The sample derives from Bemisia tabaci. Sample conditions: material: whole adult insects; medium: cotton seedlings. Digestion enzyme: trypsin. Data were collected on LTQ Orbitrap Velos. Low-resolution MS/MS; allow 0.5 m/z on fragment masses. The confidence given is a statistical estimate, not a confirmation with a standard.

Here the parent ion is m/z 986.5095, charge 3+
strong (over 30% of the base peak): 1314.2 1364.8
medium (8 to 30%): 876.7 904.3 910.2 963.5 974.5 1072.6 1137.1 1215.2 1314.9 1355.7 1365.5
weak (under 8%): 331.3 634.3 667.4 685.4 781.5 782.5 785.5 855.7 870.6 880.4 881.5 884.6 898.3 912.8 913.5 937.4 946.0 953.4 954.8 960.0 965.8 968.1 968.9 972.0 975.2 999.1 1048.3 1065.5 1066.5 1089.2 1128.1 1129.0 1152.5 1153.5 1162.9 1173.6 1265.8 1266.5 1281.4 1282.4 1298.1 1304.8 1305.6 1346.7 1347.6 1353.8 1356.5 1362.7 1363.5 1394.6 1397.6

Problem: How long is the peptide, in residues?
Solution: Its length is 29 residues.

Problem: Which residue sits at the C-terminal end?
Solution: Residue: lysine (K).

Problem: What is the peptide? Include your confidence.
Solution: TKTPTGVEFATGGTSQIESGKVFGTIESK (confidence 0.99)

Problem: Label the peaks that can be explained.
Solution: y6+ 634.3; y7+ 781.5; y8+ 880.4; y10+ 1065.5; y11+ 1152.5; y12+ 1281.4; y13+ 1394.6; y17++ 884.6; y18++ 912.8; y19++ 963.5; y20++ 999.1; y21++ 1072.6; y22++ 1137.1; y24++ 1215.2; y25++ 1265.8; y26++ 1314.2; y26+++ 876.7; y27++ 1364.8; y27+++ 910.2; b7+ 685.4; b22++ 1089.2; b26++ 1298.1; b27++ 1362.7; y27-H2O++ 1355.7; y8+ M+1 881.5; y10+ M+1 1066.5; y11+ M+1 1153.5; y12+ M+1 1282.4